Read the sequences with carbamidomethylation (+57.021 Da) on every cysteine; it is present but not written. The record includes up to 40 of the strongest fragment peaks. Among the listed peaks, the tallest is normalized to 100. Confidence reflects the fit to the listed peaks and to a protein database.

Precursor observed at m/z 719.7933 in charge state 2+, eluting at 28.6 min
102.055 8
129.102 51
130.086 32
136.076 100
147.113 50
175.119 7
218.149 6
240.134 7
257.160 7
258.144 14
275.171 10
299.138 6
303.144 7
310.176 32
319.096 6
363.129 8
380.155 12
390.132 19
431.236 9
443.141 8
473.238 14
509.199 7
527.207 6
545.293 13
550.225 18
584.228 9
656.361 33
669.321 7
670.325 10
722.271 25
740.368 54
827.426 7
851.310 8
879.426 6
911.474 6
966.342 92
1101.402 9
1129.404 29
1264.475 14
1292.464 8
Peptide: YRDDGDEDYYK 99%
Mods: none | Formula: C62H83N15O25 | Theoretical neutral mass: 1437.5685 Da | Precursor mass error: +2.5 ppm | Intensity explained: 64% | Cleavages seen: 6 of 10 | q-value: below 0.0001 | Source protein: DNA excision repair protein ERCC-6 (ERCC6, Q03468) | Organism: Homo sapiens | Neutral mass: 1437.572 Da | Order not fixed by the main ion series: Y1-D4, G5-D6
Fragment ions:
imm(E)	102.055
y1-H2O	129.102
y1-NH3	130.086
imm(Y)	136.076
y1	147.113
b2-NH3	303.144
y2	310.176
y3	473.238
b4	550.225
b6	722.271
b7	851.310
b8	966.342
y9-H2O	1101.402
b9	1129.404
a10	1264.475
b10	1292.464

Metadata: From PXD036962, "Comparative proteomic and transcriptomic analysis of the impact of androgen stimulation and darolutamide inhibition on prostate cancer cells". Organism of origin: Homo sapiens. Conditions of this sample: strain: VCaP; material: prostate cancer cell line. The sample was digested using trypsin. Run on Q Exactive Plus, fragmented with HCD.